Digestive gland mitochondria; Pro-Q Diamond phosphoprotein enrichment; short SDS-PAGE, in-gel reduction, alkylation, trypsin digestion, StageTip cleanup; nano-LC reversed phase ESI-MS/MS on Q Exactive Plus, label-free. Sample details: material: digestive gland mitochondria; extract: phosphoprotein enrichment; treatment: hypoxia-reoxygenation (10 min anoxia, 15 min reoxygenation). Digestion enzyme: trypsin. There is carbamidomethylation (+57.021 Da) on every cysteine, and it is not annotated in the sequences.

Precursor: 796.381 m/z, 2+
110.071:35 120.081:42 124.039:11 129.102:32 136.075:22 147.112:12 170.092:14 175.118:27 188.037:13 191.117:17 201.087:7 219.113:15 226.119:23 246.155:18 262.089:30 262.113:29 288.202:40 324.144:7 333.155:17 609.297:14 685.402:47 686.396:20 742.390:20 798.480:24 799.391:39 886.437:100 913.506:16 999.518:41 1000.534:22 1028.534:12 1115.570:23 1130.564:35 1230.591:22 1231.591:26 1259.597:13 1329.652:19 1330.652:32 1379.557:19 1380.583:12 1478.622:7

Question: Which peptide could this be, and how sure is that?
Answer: FNAEMISGPQNDLR
Probability correct: 0.99

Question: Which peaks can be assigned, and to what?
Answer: 120.081 = immonium F, 175.118 = y1, 201.087 = internal AE, 226.119 = internal PQ, 288.202 = y2, 333.155 = b3, 742.390 = y6, 799.391 = y7, 886.437 = y8, 999.518 = y9, 1130.564 = y10, 1259.597 = y11, 1330.652 = y12

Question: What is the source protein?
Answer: non-specific protein-tyrosine kinase (MEDL_1664, A0A8S3PQR1), residues 460 to 473.

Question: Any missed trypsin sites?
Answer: None.